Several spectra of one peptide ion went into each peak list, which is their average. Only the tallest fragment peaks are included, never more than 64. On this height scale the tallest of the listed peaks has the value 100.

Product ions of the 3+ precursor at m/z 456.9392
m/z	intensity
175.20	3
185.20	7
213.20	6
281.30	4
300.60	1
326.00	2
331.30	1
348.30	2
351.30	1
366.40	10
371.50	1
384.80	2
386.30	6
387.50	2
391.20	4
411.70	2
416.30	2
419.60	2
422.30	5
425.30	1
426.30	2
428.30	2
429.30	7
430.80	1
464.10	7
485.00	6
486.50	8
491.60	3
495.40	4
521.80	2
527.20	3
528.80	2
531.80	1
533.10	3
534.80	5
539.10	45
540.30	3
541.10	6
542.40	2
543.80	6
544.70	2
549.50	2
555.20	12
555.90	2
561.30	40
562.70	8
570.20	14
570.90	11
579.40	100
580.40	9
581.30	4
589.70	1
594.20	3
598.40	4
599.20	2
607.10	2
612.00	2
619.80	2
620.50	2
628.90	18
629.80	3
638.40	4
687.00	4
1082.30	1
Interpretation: IVASAPVGIC[Carbamidomethyl]ILR - 98%
Source protein: Sensor histidine kinase RcsC (rcsC, P0DMC5)
Position in protein: 362-374
Protein's organism: Escherichia coli
Order not fixed by the main ion series: I1-V2, A3-P6
Peak labels: y1 = 175.20; y4 = 561.30; y4++ = 281.30; y6++ = 366.40; b2 = 213.20; b6 = 539.10; b7 = 638.40; b8++ = 348.30; b10++ = 485.00; a2 = 185.20; y11-H2O++ or y11-NH3++ = 570.20

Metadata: Species: Escherichia coli. Fragmentation used: CID. Low-resolution MS/MS; allow 0.5 m/z on fragment masses.